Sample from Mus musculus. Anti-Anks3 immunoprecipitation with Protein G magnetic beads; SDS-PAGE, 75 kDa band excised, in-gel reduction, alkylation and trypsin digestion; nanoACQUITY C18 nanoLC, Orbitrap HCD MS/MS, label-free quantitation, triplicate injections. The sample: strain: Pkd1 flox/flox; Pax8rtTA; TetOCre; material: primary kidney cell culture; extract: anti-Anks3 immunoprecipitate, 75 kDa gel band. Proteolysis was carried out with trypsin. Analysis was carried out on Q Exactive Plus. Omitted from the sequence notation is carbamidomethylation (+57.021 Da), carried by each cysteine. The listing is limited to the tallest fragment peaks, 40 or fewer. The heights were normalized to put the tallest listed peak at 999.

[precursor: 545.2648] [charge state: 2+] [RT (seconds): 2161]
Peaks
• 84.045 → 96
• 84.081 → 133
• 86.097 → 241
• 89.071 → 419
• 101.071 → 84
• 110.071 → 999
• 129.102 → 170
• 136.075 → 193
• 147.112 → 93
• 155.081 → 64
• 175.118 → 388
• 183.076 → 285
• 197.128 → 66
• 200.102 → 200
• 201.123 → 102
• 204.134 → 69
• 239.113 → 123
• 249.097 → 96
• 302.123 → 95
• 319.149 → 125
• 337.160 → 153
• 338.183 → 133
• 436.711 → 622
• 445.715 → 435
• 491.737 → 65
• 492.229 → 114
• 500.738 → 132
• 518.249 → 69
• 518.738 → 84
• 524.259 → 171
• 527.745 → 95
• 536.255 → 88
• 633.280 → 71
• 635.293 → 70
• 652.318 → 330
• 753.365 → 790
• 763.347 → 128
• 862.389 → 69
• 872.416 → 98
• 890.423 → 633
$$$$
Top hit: AQHTQWYR, probability 0.99
Elemental formula: C49H68N16O13 | Calculated mass: 1088.5152 Da | Precursor error: -0.1 ppm | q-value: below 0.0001 | Species: Mus musculus | Residues whose order the peaks leave open: A1-Q2
Ion assignments:
- immonium Q-17, 84.05
- immonium Q, 101.07
- immonium H, 110.07
- immonium Y, 136.08
- y1, 175.12
- b2-17, 183.08
- b2, 200.10
- int HT, 239.11
- b3-18, 319.15
- b3, 337.16
- y2, 338.18
- y6-18(2+), 436.71
- y6(2+), 445.72
- y7-18(2+), 500.74
- y3, 524.26
- parent-18(2+), 536.26
- y4-17, 635.29
- y4, 652.32
- y5, 753.37
- y6-18, 872.42
- y6, 890.42